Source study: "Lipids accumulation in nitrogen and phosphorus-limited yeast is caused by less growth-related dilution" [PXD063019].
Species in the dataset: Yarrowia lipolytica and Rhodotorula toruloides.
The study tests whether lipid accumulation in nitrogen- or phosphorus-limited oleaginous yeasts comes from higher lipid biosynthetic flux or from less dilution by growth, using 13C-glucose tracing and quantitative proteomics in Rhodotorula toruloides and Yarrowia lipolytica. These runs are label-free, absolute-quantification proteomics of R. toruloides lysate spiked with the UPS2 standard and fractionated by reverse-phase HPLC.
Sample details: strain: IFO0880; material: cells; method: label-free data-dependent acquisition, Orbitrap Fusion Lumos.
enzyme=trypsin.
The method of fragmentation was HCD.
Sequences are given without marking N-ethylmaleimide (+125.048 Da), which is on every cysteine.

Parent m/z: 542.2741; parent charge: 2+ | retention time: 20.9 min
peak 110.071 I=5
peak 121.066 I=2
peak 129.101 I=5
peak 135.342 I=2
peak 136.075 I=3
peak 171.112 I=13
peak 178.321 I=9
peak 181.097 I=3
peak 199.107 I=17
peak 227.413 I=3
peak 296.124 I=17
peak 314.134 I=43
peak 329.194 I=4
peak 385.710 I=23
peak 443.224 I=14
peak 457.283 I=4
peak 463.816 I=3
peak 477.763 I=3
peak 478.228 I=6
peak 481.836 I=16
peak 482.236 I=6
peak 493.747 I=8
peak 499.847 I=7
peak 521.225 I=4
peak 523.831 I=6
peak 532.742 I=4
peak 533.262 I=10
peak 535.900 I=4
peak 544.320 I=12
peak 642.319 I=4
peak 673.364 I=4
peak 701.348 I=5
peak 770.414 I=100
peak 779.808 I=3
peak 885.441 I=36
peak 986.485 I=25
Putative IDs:
1. PTDPESGRPK [99%]
Modifications: none; Error: -1.8 ppm; Intensity explained: 75%; Cleavages seen: 6 of 9; Precursor neutral mass: 1082.534 Da; Stretches of unproven order: G7-K10
Assigned peaks:
| m/z | ion |
|---|---|
| 770.414 | y(7) |
| 314.134 | b(3) |
| 885.441 | y(8) |
| 986.485 | y(9) |
| 385.710 | y(7)++ |
| 199.107 | b(2) |
| 296.124 | b(3)-H2O |
| 443.224 | y(8)++ |
| 171.112 | a(2) |
| 544.320 | y(5) |
| 493.747 | y(9)++ |
| 129.101 | y(1)-H2O |
| 673.364 | y(6) |
| 457.283 | y(4) |
| 181.097 | b(2)-H2O |